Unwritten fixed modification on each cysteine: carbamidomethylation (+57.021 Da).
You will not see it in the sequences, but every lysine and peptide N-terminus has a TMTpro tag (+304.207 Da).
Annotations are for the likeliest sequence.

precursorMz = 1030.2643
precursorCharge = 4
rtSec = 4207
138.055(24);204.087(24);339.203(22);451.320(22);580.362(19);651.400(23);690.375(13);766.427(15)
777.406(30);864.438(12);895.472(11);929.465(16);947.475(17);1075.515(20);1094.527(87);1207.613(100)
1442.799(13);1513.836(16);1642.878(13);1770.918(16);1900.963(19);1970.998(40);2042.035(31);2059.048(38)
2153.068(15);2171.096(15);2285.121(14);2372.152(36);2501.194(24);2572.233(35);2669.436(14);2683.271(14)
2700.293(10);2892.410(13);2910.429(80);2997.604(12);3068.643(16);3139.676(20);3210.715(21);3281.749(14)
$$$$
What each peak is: internal-PLQ at 339.203 | y1 at 451.320 | y2 at 580.362 | b3 at 690.375 | y4 at 766.427 | b4 at 777.406 | b5 at 864.438 | y5 at 895.472 | b6-H2O at 947.475 | b7 at 1094.527 | b8 at 1207.613 | y7 at 1442.799 | y8 at 1513.836 | y9 at 1642.878 | y11 at 1900.963 | y14-H2O at 2153.068 | y14 at 2171.096 | y19-H2O at 2683.271
Best candidate: QEQSSTEIPLQAESDQAAEEEAKDEGEEK
Assignment confidence: 99%
Share of listed intensity explained: 46%
Backbone bonds with an ion: 14 of 28
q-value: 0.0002
Organism: Rattus norvegicus
Stretches of unproven order: Q1-Q3, T6-E7, P9-D15, Q16-A18, K23-D24, G26-E27

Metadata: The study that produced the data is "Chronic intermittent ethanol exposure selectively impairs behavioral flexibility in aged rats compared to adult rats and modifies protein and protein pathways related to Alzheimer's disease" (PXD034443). The sample was prepared from Rattus norvegicus. Protease: trypsin. Which instrument? Q Exactive HF.